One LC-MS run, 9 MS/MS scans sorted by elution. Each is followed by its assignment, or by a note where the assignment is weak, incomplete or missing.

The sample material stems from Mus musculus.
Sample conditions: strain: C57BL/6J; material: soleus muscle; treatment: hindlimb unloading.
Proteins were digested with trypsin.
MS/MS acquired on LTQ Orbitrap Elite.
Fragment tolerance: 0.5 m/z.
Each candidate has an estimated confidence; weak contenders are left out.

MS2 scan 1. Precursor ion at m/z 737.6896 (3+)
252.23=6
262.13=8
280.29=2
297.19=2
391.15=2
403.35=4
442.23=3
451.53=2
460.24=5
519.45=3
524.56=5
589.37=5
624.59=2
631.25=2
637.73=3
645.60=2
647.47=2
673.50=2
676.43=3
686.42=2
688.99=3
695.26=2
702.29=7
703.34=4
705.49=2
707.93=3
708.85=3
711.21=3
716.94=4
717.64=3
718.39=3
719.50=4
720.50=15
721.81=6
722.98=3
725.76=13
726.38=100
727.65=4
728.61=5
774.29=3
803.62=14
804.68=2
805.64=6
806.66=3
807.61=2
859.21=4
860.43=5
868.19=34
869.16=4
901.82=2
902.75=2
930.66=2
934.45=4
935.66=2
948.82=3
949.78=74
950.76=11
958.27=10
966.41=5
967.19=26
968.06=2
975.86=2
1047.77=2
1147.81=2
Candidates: {"QK[Carbamidomethyl]YEETQAELEASQKESR": "40%", "[Carbamidomethyl]-QKYEETQAELEASQKESR": "30%"}
These differ only in where the modification sits.
Neutral mass: 2210.047 Da
Matched peaks for the first candidate:
ion	m/z
y_2	262.13
b_2-NH3	297.19
y_3	391.15
b_3-NH3	460.24
y_4	519.45
y_5	647.47
b_5-NH3	718.39
y_14 2+	803.62
y_15 2+	868.19
y_8	934.45
y_16 2+	949.78

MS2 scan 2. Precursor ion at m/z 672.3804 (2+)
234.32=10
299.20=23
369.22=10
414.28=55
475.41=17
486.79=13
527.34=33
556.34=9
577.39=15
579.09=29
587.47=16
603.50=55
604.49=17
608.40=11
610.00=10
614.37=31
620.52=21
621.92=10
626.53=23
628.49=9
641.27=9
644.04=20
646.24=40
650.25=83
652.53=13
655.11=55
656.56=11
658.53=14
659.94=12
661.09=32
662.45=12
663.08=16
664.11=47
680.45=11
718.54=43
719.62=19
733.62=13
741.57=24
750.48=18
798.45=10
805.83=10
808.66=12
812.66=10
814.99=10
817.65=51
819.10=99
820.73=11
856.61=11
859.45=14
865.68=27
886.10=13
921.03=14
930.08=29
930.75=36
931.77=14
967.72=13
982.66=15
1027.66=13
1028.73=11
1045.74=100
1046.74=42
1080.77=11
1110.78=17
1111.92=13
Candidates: {"[Carbamidomethyl]-LQDLVDKLQSK": "80%"}
Neutral mass: 1342.746 Da
Matched peaks:
ion	m/z
y_2	234.32
b_2	299.20
b_3	414.28
y_4	475.41
b_4	527.34
y_10 2+	587.47
y_5	603.50
y_5 M+1	604.49
b_5-H2O	608.40
b_5	626.53
y_6	718.54
y_6 M+1	719.62
b_6	741.57
y_7	817.65
y_8	930.75
y_8 M+1	931.77
b_8	982.66
y_9-H2O	1027.66
y_9-H2O M+1	1028.73
y_9	1045.74
y_9 M+1	1046.74
b_9	1110.78
b_9 M+1	1111.92

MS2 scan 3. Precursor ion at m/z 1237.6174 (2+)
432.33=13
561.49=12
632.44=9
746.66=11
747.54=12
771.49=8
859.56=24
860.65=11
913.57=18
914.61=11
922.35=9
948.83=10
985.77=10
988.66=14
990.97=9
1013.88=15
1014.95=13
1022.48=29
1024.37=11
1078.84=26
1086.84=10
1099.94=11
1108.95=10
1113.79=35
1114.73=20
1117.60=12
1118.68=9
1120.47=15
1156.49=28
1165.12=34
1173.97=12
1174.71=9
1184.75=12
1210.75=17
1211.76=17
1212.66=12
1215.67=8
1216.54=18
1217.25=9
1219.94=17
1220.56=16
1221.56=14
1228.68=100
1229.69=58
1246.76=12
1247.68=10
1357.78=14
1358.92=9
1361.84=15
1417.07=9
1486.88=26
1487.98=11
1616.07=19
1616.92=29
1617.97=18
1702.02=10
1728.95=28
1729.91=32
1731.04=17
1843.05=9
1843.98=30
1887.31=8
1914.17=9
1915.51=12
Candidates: {"[Carbamidomethyl]-IKEVTERAEDEEEINAELTAK": "45%", "IK[Carbamidomethyl]EVTERAEDEEEINAELTAK": "15%", "IKE[Carbamidomethyl]VTERAEDEEEINAELTAK": "10%"}
These differ only in where the modification sits.
Neutral mass: 2473.220 Da
Matched peaks for the first candidate:
ion	m/z
y_4	432.33
y_5	561.49
y_6	632.44
y_7	746.66
y_8	859.56
y_8 M+1	860.65
b_7	913.57
b_7 M+1	914.61
y_9	988.66
y_18 2+	1024.37
b_18 2+	1078.84
b_9	1113.79
b_9 M+1	1114.73
y_10	1117.60
y_10 M+1	1118.68
b_10-H2O	1210.75
y_11	1246.76
y_11 M+1	1247.68
b_11	1357.78
b_11 M+1	1358.92
y_12	1361.84
b_12	1486.88
b_12 M+1	1487.98
b_13	1616.07
b_14	1728.95
b_14 M+1	1729.91
b_15	1843.05
b_16	1914.17

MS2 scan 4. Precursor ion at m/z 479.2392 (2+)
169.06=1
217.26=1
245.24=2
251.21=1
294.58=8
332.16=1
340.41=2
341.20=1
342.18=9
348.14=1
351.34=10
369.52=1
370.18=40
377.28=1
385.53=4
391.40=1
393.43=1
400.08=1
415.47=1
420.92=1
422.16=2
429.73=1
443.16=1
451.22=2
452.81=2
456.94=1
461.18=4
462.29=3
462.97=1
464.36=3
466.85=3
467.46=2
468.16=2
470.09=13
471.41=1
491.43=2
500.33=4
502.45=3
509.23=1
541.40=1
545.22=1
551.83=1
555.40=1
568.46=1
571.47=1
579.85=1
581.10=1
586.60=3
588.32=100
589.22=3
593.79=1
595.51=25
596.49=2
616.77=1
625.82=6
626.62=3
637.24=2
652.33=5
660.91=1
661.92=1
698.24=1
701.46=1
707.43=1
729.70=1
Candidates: no confident match
Neutral mass: 956.464 Da

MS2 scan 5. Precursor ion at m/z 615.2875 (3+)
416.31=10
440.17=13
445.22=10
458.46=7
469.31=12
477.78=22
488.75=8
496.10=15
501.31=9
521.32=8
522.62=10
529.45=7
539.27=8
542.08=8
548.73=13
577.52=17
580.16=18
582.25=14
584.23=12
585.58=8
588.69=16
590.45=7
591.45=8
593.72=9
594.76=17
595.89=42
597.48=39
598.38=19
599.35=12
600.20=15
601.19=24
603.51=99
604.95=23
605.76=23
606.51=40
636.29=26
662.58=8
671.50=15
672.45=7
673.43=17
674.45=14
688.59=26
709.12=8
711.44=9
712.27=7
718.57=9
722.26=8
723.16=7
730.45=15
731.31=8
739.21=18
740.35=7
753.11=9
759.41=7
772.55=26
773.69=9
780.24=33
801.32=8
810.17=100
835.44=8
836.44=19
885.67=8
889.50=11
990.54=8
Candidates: {"K[Carbamidomethyl]GADIMYTGTLDC[Carbamidomethyl]WR": "30%", "KGAD[Carbamidomethyl]IMYTGTLDC[Carbamidomethyl]WR": "10%", "[Carbamidomethyl]-KGADIMYTGTLDC[Carbamidomethyl]WR": "10%"}
These differ only in where the modification sits.
Neutral mass: 1842.841 Da
Matched peaks for the first candidate:
ion	m/z
b_8 2+	469.31
b_9-H2O 2+	488.75
y_3	521.32
b_10-H2O 2+	539.27
b_11-H2O 2+	595.89
b_11 2+	604.95
y_4	636.29
b_12 2+	662.58
b_6	673.43
y_13 2+	801.32
b_14 2+	835.44
b_7	836.44

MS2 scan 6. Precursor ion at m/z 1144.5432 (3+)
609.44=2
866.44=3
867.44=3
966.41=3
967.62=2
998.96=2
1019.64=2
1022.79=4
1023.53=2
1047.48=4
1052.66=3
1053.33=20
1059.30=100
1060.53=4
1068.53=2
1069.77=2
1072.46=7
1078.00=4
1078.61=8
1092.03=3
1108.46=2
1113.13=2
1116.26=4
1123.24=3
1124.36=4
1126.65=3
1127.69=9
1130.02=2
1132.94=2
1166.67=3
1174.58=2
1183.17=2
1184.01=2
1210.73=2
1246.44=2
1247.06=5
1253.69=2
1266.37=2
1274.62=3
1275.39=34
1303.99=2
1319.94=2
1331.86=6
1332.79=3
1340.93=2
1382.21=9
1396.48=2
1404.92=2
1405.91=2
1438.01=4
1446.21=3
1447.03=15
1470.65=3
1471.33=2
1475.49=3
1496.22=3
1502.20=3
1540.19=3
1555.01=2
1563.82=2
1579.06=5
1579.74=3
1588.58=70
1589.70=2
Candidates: {"[Carbamidomethyl]-SLPSVETLGC[Carbamidomethyl]TSVIC[Carbamidomethyl]SDKTGTLTTNQMSVC[Carbamidomethyl]K": "30%"}
Neutral mass: 3430.608 Da
Matched peaks:
ion	m/z
y_29 3+	1059.30
y_9	1068.53
b_26 2+	1404.92
y_26 2+	1446.21

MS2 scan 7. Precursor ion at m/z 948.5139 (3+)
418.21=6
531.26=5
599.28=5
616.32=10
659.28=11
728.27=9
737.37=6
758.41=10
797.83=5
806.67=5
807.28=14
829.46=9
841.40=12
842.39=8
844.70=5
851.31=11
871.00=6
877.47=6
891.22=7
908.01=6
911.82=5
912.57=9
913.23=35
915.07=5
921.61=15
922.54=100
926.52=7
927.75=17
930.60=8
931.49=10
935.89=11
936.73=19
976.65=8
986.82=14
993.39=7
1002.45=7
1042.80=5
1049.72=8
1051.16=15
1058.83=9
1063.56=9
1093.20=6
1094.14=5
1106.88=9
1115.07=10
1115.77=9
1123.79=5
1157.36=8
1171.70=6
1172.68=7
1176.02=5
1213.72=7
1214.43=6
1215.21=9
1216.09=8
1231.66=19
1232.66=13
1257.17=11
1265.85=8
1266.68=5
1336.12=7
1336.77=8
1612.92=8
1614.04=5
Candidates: {"LTVTSLQETGLKVNQPASFAVQLN[Deamidated]GAR": "95%"}
Chemical formula: C124H207N35O41 | Backbone bonds with an ion: 17 of 26 | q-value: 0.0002 | Neutral mass: 2842.520 Da | Residues whose order the peaks leave open: L1-V3, G10-L11, K12-V13, N14-Q15, P16-A17, N24-R27
Matched peaks:
ion	m/z
y_4	418.21
y_5	531.26
y_12 2+	616.32
y_6	659.28
y_14 2+	737.37
y_7	758.41
b_15 2+	807.28
y_8	829.46
y_16 2+	851.31
b_17 2+	891.22
y_18 2+	935.89
y_9	976.65
y_19 2+	986.82
y_20 2+	1051.16
y_10	1063.56
b_21 2+	1093.20
y_21 2+	1115.07
b_22 2+	1157.36
y_22 2+	1171.70
y_23 2+	1215.21
y_12	1231.66
y_12 M+1	1232.66
y_24 2+	1265.85
b_15	1612.92
b_15 M+1	1614.04

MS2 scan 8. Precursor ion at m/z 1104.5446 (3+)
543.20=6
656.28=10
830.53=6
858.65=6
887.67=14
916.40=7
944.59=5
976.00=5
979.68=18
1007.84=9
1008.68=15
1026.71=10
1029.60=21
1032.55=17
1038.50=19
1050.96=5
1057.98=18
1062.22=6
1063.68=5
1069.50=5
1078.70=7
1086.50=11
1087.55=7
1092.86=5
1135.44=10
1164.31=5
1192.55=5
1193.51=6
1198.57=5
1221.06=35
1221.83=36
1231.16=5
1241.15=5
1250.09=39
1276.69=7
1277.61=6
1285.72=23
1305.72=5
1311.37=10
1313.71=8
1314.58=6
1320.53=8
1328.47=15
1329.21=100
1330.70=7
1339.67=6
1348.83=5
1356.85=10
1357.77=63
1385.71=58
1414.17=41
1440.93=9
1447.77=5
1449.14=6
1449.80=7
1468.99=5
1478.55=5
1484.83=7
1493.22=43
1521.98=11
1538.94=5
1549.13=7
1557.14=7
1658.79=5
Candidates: unidentified
Neutral mass: 3310.612 Da

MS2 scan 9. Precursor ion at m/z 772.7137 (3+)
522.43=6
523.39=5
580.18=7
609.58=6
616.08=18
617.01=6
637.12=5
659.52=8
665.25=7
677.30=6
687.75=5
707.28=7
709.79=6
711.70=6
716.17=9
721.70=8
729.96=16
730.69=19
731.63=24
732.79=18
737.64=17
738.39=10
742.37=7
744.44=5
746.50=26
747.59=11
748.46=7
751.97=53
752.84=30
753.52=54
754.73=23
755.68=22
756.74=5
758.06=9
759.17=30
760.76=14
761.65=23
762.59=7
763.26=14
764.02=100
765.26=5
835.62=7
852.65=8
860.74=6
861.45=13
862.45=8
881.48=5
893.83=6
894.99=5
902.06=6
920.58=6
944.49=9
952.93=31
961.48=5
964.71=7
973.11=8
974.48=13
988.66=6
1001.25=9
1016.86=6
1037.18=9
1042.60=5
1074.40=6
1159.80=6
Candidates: {"QNK[Carboxymethyl]DLMELQALIDSHFEAR": "35%"}
Neutral mass: 2315.119 Da
Matched peaks:
ion	m/z
y_4	522.43
y_5	659.52
y_6	746.50
y_6 M+1	747.59
y_7	861.45
y_7 M+1	862.45
y_16 2+	944.49
y_8	974.48